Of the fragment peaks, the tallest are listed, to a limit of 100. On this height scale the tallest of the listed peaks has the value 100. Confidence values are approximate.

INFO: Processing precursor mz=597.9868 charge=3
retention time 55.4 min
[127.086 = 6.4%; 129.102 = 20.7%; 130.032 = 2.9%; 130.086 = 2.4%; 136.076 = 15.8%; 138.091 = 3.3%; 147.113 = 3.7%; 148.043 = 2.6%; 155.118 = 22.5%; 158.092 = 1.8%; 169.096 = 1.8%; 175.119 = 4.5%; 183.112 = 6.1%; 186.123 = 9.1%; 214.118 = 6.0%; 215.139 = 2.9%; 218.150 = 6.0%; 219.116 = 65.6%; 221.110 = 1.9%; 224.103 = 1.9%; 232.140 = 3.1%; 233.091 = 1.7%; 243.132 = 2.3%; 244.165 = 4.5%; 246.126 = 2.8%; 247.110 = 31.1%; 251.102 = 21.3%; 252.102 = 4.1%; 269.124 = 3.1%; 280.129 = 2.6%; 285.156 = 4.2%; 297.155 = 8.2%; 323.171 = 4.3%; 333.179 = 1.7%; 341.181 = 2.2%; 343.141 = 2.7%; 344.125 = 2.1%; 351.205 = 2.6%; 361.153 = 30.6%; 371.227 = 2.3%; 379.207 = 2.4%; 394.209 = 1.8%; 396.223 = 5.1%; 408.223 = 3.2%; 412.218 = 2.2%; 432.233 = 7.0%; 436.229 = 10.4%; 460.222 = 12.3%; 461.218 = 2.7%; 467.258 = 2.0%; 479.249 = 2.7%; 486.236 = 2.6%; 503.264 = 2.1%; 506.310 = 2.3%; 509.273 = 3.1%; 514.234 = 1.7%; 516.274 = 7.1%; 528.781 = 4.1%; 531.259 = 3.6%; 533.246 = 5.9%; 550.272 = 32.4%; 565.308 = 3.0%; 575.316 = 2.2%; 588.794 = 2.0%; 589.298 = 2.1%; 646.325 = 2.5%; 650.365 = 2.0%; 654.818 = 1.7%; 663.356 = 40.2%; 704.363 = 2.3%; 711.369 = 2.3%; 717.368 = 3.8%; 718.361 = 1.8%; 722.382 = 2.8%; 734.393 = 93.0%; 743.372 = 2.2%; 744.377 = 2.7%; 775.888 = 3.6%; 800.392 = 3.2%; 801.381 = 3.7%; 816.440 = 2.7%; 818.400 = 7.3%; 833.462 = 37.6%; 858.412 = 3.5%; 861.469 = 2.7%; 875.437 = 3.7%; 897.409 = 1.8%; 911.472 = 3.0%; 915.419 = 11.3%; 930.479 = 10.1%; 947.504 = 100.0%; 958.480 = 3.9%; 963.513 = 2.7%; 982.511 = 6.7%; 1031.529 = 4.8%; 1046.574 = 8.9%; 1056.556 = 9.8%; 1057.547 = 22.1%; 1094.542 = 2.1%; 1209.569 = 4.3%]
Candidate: IKELVDYLNENKDAK
Reliability: 0.90
Mods: none
Calculated mass: 1790.9414 Da
Precursor mass error: -1.6 ppm
From protein: Major outer membrane protein OmpA (PBR_1963, D8DWD3)
Measured neutral mass: 1790.939 Da
Stretches of unproven order: I1-K2, N11-K12
Annotated peaks: 147.11: y1, 218.15: y2, 333.18: y3, 575.32: y5, 704.36: y6, 818.40: y7, 1094.54: y9, 1209.57: y10, 654.82: y11++, 711.37: y12++, 775.89: y13++, 371.23: b3, 861.47: b7, 129.10: y1-H2O, 130.09: y1-NH3, 800.39: y7-H2O, 801.38: y7-NH3, 136.08: immonium Y
Likely also present: M[+15.9949]VNVAINGFGR (2+), giving 175.12: y1, 232.14: y2, 247.11: b2, 361.15: b3, 379.21: y3, 436.23: y4, 460.22: b4, 531.26: b5, 550.27: y5, 663.36: y6, 734.39: y7, 833.46: y8, 947.50: y9, 1046.57: y10

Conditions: The sample material stems from Segatella baroniae B14. Sample conditions: strain: B14; material: cells; medium: M2-B. Digested with trypsin. The peptide ions were fragmented by HCD; the mass spectrometer was Q Exactive HF.